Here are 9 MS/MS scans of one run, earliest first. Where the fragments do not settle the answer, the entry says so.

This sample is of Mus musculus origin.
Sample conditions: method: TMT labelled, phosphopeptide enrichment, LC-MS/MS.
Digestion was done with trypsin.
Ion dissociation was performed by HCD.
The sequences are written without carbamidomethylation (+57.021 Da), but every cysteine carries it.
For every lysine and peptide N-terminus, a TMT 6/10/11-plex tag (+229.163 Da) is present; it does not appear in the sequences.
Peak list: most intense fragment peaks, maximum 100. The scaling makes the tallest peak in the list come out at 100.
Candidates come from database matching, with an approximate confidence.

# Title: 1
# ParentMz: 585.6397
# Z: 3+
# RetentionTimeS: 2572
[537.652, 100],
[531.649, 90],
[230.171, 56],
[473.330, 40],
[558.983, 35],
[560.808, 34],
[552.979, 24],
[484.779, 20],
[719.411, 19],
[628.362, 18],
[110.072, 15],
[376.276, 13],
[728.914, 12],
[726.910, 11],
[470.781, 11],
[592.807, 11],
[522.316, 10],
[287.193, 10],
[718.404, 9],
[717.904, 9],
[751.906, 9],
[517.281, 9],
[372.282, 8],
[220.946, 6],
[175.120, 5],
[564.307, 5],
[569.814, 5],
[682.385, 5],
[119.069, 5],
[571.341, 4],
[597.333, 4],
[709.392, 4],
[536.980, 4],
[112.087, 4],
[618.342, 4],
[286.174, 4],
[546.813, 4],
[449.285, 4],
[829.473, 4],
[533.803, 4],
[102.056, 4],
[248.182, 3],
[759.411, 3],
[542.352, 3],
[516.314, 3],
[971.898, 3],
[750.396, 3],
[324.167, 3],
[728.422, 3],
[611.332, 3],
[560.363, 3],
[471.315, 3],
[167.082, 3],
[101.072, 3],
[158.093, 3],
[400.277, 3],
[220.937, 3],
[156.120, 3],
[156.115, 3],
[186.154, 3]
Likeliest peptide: GINGGPSRM(ox)S(ph)PK 0.70; else GINGGPS(ph)RM(ox)SPK 0.25
Too few site-determining ions to place the modification firmly.
What each peak is, taking the likeliest candidate: 112.087 imm R-NH3, 230.171 intact tag, 287.193 b1, 372.282 a2, 376.276 y1, 400.277 b2, 473.330 y2, 484.779 b8^2+, 542.352 y3-H3PO4, 552.979 parent-H3PO4^3+, 564.307 parent-CH4SO^3+, 571.341 b4, 592.807 b10-H3PO4^2+, 611.332 b5-NH3, 628.362 b5

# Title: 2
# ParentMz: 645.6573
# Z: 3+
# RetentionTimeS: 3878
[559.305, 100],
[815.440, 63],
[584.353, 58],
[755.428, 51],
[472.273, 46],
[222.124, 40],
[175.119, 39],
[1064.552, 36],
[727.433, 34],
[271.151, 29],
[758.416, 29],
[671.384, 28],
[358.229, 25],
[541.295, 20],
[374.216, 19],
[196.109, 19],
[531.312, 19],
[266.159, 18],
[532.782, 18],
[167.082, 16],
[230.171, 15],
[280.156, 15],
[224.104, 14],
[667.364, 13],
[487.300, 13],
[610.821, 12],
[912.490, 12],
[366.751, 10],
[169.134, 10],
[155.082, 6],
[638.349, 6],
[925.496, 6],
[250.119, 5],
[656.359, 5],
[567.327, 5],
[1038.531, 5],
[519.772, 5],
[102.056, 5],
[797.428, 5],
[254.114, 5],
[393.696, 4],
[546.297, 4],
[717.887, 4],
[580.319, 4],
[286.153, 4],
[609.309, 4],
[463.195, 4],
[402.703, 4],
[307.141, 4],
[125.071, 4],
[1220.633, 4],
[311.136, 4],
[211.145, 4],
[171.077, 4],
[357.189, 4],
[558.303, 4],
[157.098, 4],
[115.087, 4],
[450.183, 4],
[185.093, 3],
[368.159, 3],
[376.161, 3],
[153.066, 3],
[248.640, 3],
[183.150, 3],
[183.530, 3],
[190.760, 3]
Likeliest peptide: QNSPVTS(ph)PGSSPLAQR 0.85; else QNSPVT(ph)SPGSSPLAQR 0.15
Too few site-determining ions to place the modification firmly.
What each peak is, taking the likeliest candidate: 155.082 int. PG, 157.098 int. SP-CO, 167.082 int. SP-H2O, 175.119 y1, 183.150 int. PL-CO, 185.093 int. SP, 211.145 int. PL, 230.171 intact tag, 286.153 y2-NH3, 357.189 y3-NH3, 358.229 b1, 374.216 y3, 472.273 b2, 487.300 y4, 531.312 a3, 541.295 b3-H2O, 559.305 b3, 567.327 y5-NH3, 584.353 y5, 638.349 b4-H2O, 656.359 b4, 671.384 y6, 727.433 a5, 755.428 b5, 758.416 y7, 797.428 y8-H2O, 815.440 y8, 912.490 y9, 925.496 b7-H3PO4

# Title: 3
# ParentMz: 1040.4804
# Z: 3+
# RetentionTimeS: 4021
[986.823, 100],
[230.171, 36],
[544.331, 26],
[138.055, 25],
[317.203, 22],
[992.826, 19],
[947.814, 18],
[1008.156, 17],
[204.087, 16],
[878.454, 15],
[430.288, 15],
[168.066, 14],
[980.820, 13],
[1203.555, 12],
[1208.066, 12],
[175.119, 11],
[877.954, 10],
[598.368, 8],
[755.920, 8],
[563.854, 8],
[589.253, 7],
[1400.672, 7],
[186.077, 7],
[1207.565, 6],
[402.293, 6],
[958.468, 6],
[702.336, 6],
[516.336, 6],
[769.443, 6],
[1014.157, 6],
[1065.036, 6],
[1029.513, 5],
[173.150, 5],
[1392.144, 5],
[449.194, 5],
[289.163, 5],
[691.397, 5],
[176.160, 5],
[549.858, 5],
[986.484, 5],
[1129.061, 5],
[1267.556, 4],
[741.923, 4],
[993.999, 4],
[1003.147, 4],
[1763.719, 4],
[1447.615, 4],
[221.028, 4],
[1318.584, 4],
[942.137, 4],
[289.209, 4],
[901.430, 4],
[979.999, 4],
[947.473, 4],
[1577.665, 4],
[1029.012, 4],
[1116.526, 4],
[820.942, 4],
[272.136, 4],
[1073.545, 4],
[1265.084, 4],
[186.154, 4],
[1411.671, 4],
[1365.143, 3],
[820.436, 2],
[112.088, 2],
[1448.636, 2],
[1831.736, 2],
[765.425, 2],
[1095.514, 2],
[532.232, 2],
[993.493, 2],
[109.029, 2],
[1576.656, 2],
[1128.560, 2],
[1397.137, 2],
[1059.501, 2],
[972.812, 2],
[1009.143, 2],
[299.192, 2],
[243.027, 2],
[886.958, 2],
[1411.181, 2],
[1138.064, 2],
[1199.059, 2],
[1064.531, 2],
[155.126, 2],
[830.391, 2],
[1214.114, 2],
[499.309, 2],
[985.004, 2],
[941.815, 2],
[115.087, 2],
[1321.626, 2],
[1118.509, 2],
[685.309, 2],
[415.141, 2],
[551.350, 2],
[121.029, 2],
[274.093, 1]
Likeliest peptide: SLNPQKS(ph)GEEEDSGSAAQLGM(ox)CNR 0.99
What each peak is: 112.088 imm R-NH3, 175.119 y1, 230.171 intact tag, 272.136 y2-NH3, 289.163 y2, 289.209 a1, 317.203 b1, 402.293 a2, 430.288 b2, 449.194 y3, 516.336 a3, 532.232 y4-CH4SO, 544.331 b3, 563.854 b6^2+, 589.253 y5-CH4SO, 598.368 b7-H3PO4^2+, 691.397 b9-H3PO4^2+, 702.336 y6-CH4SO, 755.920 b10-H3PO4^2+, 769.443 b5, 820.436 b11-H3PO4^2+, 820.942 b11-H3PO4^2+ 13C, 830.391 y7-CH4SO, 877.954 b12-H3PO4^2+, 878.454 b12-H3PO4^2+ 13C, 901.430 y8-CH4SO, 993.493 b15-H3PO4^2+, 993.999 b15-H3PO4^2+ 13C, 1029.012 b16-H3PO4^2+, 1029.513 b16-H3PO4^2+ 13C, 1059.501 y10-CH4SO, 1064.531 b17-H3PO4^2+, 1116.526 y11-CH4SO, 1128.560 b18-H3PO4^2+, 1129.061 b18-H3PO4^2+ 13C, 1203.555 y12-CH4SO, 1267.556 y12, 1318.584 y13-CH4SO

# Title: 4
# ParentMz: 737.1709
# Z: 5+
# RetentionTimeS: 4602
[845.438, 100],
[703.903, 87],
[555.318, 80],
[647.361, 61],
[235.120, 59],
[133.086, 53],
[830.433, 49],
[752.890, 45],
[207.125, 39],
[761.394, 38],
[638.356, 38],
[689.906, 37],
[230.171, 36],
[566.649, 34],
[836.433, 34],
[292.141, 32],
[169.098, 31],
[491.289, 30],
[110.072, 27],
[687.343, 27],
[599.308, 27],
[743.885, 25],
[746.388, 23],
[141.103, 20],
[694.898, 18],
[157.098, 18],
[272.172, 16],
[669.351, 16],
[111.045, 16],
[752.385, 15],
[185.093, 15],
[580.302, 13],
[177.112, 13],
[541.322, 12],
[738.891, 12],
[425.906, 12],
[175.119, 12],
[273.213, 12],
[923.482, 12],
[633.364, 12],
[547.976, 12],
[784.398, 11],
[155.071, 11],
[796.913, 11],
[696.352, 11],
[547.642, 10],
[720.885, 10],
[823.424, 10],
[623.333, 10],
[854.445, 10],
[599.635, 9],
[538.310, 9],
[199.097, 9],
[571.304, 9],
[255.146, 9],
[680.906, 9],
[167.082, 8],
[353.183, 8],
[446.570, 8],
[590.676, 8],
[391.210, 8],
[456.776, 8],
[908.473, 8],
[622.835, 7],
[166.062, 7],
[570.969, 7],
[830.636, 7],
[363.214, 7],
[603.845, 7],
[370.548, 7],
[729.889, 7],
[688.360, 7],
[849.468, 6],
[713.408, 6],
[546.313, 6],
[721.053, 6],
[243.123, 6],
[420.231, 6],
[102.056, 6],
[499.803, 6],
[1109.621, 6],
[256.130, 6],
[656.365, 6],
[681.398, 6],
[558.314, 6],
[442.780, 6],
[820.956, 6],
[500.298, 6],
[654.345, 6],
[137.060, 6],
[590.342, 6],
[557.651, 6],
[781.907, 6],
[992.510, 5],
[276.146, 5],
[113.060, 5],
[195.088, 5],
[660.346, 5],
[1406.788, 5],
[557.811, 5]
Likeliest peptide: ASRPLS(ph)ASQPSLPHGVPAPSPAASARPASSST(ph)PR 0.10; else AS(ph)RPLSASQPSLPHGVPAPSPAASARPASSST(ph)PR 0.10; else ASRPLSAS(ph)QPSLPHGVPAPSPAASARPASSST(ph)PR 0.10; else ASRPLS(ph)ASQPSLPHGVPAPSPAASARPASS(ph)STPR 0.05
Too few site-determining ions to place the modification firmly.
What each peak is, taking the likeliest candidate: 110.072 imm H, 141.103 int. PA-CO, 157.098 int. GV, 167.082 int. PS-H2O, 169.098 int. PA, 175.119 y1, 185.093 int. PS, 195.088 int. HG, 207.125 int. PH-CO, 230.171 intact tag, 235.120 int. PH, 255.146 y2-NH3, 256.130 int. APS, 272.172 y2, 273.213 a1, 292.141 int. PHG, 353.183 int. PAPS, 391.210 int. PHGV, 491.289 b8-H3PO4^2+, 555.318 b9-H3PO4^2+, 580.302 b14^3+, 599.308 b15^3+, 603.845 b10-H3PO4^2+, 647.361 b11-H3PO4^2+, 669.351 y14-H3PO4^2+, 687.343 y7-H3PO4, 688.360 b18^3+, 696.352 b11^2+, 703.903 b12-H3PO4^2+, 743.885 b12-H2O^2+, 752.890 b12^2+, 761.394 y16-H3PO4^2+, 784.398 y8-H3PO4, 796.913 y17-H3PO4^2+, 820.956 b14-H3PO4^2+, 845.438 y18-H3PO4^2+, 849.468 b15-H3PO4^2+, 923.482 y20-H3PO4^2+, 992.510 b7, 1109.621 b9-H3PO4, 1406.788 b12-H3PO4

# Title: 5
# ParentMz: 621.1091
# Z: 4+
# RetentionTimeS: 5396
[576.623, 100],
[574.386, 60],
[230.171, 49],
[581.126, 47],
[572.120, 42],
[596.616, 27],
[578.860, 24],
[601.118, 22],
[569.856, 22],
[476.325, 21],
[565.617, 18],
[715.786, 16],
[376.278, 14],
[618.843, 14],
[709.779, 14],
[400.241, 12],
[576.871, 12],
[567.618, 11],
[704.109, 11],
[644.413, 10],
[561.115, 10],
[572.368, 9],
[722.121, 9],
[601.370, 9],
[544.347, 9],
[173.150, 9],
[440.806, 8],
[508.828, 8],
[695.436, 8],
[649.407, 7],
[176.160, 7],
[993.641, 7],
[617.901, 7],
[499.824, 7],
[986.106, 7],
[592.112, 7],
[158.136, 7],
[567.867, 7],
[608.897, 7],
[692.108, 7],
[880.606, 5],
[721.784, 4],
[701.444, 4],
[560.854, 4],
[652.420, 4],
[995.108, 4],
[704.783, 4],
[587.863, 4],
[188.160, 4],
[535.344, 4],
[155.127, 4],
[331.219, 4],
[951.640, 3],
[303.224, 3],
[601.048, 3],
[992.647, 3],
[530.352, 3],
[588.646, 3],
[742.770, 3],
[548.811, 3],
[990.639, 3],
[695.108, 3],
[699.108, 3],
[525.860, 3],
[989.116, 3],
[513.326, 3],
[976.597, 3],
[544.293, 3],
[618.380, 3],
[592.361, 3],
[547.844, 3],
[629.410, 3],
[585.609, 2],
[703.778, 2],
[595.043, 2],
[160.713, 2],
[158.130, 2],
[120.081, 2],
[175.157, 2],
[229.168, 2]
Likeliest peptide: TS(ph)LKQAS(ph)PVAFKK 0.95
What each peak is: 120.081 imm F, 230.171 intact tag, 303.224 a1, 331.219 b1, 376.278 y1, 400.241 b2-H3PO4, 440.806 y3^2+, 476.325 y4^2+, 499.824 b5-H3PO4^2+, 513.326 b3-H3PO4, 525.860 y5^2+, 535.344 b6-H3PO4^2+, 548.811 b5^2+, 574.386 y6^2+, 596.616 parent-H3PO4^4+, 608.897 y7-H3PO4^2+, 618.843 b7-H3PO4^2+, 644.413 y8-H3PO4^2+, 880.606 y3, 951.640 y4

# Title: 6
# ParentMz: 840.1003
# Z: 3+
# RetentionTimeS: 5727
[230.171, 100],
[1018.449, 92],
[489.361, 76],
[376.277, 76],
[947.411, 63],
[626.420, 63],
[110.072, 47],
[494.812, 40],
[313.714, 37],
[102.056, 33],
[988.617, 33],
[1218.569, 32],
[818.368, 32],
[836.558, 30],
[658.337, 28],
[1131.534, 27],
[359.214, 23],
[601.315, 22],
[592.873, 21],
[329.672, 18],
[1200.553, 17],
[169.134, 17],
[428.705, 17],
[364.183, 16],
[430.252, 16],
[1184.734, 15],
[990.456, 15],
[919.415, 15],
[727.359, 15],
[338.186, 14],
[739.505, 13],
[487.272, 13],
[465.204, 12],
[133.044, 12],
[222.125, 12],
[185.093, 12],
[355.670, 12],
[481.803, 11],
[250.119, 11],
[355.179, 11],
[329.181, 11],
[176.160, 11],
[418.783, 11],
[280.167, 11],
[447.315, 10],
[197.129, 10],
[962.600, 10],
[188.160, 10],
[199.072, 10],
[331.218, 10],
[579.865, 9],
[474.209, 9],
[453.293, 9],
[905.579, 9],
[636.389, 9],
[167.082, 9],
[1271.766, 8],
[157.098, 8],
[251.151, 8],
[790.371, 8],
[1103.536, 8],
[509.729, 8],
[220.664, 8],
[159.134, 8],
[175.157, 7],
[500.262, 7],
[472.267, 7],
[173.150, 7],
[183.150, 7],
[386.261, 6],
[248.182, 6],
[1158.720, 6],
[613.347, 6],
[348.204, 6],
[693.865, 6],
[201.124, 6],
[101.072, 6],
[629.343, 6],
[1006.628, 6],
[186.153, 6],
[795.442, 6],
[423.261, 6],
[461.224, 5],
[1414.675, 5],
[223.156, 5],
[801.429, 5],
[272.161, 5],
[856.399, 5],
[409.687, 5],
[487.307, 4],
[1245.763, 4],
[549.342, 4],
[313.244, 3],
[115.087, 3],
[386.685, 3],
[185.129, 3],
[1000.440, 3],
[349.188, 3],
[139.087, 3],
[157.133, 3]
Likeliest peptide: EAGNGCEAISPVTS(ph)PLHLK 0.98
What each peak is: 102.056 imm E, 110.072 imm H, 133.044 imm C(cam), 157.098 int. SP-CO, 157.133 int. AI-CO, 167.082 int. SP-H2O, 169.134 int. PV-CO, 185.093 int. SP, 185.129 int. AI, 197.129 int. PV, 201.124 int. IS, 223.156 int. LH-CO, 230.171 intact tag, 251.151 int. LH, 272.161 int. AIS, 313.714 y3^2+, 331.218 a1, 348.204 int. PLH, 359.214 b1, 376.277 y1, 418.783 y5^2+, 430.252 b2, 453.293 y6-H3PO4^2+, 487.272 b3, 489.361 y2, 601.315 b4, 626.420 y3, 658.337 b5, 739.505 y4, 790.371 a6, 818.368 b6, 836.558 y5, 905.579 y6-H3PO4, 919.415 a7, 947.411 b7, 990.456 a8, 1000.440 b8-H2O, 1006.628 y7-H3PO4, 1018.449 b8, 1103.536 a9, 1131.534 b9, 1200.553 b10-H2O, 1218.569 b10, 1414.675 b12

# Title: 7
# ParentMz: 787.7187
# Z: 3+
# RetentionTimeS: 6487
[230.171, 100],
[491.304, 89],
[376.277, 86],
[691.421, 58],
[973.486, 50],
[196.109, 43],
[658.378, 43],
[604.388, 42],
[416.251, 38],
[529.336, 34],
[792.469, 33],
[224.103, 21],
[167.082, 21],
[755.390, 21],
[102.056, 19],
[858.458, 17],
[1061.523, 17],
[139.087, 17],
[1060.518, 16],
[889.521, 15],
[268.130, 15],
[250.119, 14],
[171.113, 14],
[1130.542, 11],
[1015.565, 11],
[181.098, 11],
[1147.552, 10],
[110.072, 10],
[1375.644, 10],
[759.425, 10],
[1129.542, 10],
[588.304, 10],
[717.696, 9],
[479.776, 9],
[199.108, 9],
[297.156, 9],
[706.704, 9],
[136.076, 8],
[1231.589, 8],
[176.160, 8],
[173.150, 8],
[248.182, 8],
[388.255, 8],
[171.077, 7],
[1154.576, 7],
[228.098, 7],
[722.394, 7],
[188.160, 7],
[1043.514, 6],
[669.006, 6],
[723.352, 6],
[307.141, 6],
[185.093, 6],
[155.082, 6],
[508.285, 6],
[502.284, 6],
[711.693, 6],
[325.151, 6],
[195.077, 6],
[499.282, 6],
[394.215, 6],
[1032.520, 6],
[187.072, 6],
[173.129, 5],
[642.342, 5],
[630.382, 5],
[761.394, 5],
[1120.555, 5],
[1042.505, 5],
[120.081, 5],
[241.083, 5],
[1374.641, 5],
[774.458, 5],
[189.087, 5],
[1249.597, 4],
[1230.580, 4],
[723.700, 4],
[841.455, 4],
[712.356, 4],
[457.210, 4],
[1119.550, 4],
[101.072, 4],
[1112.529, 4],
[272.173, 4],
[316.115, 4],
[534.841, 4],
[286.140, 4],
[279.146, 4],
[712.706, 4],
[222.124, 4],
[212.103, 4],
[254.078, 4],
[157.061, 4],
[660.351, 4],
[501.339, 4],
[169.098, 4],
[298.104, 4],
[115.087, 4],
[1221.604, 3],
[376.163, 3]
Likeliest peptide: WLEEADSSTGS(ph)PTSIDK 0.98
What each peak is: 102.056 imm E, 171.077 int. ST-H2O, 171.113 int. PT-CO, 181.098 int. PT-H2O, 187.072 int. AD, 189.087 int. ST, 199.108 int. PT, 230.171 intact tag, 268.130 int. PTS-H2O, 286.140 int. PTS, 298.104 int. EAD-H2O, 316.115 int. EAD, 376.277 y1, 388.255 a1, 416.251 b1, 479.776 y7-H3PO4^2+, 491.304 y2, 501.339 a2, 508.285 y8-H3PO4^2+, 529.336 b2, 604.388 y3, 630.382 a3, 658.378 b3, 691.421 y4, 774.458 y5-H2O, 792.469 y5, 858.458 b5, 889.521 y6, 973.486 b6, 1015.565 y8-H3PO4, 1032.520 a7, 1042.505 b7-H2O, 1060.518 b7, 1061.523 b7 13C, 1119.550 a8, 1120.555 a8 13C, 1129.542 b8-H2O, 1130.542 b8-H2O 13C, 1147.552 b8, 1230.580 b9-H2O, 1374.641 b11-H3PO4

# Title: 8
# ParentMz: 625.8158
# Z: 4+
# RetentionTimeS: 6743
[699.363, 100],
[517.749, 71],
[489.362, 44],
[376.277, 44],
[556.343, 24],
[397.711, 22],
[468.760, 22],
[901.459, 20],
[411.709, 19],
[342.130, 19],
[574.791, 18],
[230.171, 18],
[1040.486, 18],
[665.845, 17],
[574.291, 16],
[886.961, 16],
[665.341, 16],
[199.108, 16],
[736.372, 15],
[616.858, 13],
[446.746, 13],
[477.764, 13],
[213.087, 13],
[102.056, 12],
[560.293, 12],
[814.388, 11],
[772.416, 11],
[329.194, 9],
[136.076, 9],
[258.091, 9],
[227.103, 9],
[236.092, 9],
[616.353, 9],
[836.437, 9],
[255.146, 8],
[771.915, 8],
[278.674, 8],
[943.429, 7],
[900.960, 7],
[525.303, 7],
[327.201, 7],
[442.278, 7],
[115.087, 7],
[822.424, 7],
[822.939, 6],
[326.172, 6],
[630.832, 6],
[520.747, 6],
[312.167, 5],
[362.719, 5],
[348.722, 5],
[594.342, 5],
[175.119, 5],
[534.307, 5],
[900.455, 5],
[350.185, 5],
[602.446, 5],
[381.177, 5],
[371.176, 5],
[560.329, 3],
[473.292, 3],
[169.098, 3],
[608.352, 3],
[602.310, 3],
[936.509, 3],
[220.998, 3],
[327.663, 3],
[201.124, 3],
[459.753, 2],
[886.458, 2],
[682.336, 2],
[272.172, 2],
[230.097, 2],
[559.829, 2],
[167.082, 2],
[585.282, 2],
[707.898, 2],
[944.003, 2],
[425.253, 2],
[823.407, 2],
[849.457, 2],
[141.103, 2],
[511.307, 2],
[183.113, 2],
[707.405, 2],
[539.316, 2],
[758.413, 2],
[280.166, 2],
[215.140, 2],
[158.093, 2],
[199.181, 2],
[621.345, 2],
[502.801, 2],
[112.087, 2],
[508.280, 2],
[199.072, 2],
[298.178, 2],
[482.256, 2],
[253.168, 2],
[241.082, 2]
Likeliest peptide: RTS(ph)PAPDILSLPEDPCLGPR 0.80; else RT(ph)SPAPDILSLPEDPCLGPR 0.15
Too few site-determining ions to place the modification firmly.
What each peak is, taking the likeliest candidate: 102.056 imm E, 112.087 imm R-NH3, 141.103 int. PA-CO, 158.093 y1-NH3, 169.098 int. PA, 175.119 y1, 183.113 int. LS-H2O, 199.108 int. PE-CO, 201.124 int. LS, 213.087 int. PD, 227.103 int. PE, 230.097 int. PC-CO, 230.171 intact tag, 255.146 y2-NH3, 258.091 int. PC, 272.172 y2, 278.674 b3-H3PO4^2+, 280.166 int. SLP-H2O, 298.178 int. SLP, 312.167 y3-NH3, 326.172 int. PDI, 327.201 b4-H3PO4^2+, 327.663 b3^2+, 329.194 y3, 342.130 int. PED, 350.185 y6^2+, 362.719 b5-H3PO4^2+, 371.176 int. PCL, 381.177 int. PAPD, 411.709 b5^2+, 425.253 y4-NH3, 442.278 y4, 468.760 b7-H3PO4^2+, 517.749 b7^2+, 520.747 y9^2+, 525.303 b8-H3PO4^2+, 556.343 b3-H3PO4, 574.291 b8^2+, 574.791 b8^2+ 13C, 585.282 y5-NH3, 602.310 y5, 630.832 b9^2+, 665.341 b10-H2O^2+, 665.845 b10-H2O^2+ 13C, 682.336 y6-NH3, 699.363 y6, 814.388 y7, 901.459 b14^2+, 936.509 b7-H3PO4, 943.429 y8, 1040.486 y9

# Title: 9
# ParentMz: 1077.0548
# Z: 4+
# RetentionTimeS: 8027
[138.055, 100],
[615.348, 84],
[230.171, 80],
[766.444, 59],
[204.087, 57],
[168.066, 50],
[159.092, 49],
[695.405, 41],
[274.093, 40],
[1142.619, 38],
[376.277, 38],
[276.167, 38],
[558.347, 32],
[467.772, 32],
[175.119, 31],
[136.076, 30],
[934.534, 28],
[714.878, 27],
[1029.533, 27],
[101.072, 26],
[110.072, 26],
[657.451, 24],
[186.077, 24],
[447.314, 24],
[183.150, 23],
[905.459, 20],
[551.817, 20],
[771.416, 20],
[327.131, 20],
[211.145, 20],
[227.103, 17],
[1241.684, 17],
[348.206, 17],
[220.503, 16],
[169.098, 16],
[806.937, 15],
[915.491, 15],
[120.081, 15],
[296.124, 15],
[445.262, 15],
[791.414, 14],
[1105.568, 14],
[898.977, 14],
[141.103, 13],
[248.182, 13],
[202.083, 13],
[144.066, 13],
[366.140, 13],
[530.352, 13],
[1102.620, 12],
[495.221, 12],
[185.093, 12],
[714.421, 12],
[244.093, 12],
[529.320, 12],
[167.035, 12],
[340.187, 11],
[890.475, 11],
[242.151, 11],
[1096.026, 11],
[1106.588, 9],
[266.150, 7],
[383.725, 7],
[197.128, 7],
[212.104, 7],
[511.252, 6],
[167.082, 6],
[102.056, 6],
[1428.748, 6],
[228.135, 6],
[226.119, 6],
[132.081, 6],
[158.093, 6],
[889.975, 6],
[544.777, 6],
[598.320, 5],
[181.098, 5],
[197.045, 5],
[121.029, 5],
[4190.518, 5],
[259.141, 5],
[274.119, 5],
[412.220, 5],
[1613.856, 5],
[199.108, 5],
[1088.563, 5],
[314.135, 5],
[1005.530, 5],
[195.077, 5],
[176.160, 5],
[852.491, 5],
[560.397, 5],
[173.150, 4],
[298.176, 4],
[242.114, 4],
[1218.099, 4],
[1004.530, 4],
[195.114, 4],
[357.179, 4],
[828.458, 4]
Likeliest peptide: SQIHAPAPAPNDLATT(ph)PESVQLQDSWVLNSNVPLETR 0.70; else SQIHAPAPAPNDLAT(ph)TPESVQLQDSWVLNSNVPLETR 0.15
Too few site-determining ions to place the modification firmly.
What each peak is, taking the likeliest candidate: 101.072 imm Q, 102.056 imm E, 110.072 imm H, 141.103 int. AP-CO, 158.093 y1-NH3, 159.092 imm W, 169.098 int. AP, 175.119 y1, 183.150 int. PL-CO, 197.128 int. VP, 199.108 int. PE-CO, 202.083 int. NS, 211.145 int. PL, 212.104 int. PN, 227.103 int. PE, 228.135 int. VQ, 230.171 intact tag, 242.151 int. QI, 244.093 int. QD, 259.141 y2-NH3, 266.150 int. PAP, 274.119 int. SW, 276.167 y2, 296.124 int. PES-H2O, 314.135 int. PES, 327.131 int. PND, 340.187 int. PLE, 348.206 b4^2+, 357.179 int. LQD, 383.725 b5^2+, 445.262 b2, 467.772 b7^2+, 495.221 int. PAPND, 511.252 int. PNDLA, 530.352 a3, 551.817 b9^2+, 558.347 b3, 598.320 y5-NH3, 615.348 y5, 695.405 b4, 714.421 y6, 714.878 b12^2+, 766.444 b5, 771.416 b13^2+, 806.937 b14^2+, 828.458 y7, 898.977 b16-H3PO4^2+, 915.491 y8, 934.534 b7, 1029.533 y9, 1096.026 b19-NH3^2+, 1102.620 b9, 1142.619 y10, 1218.099 b21^2+, 1241.684 y11, 1428.748 b12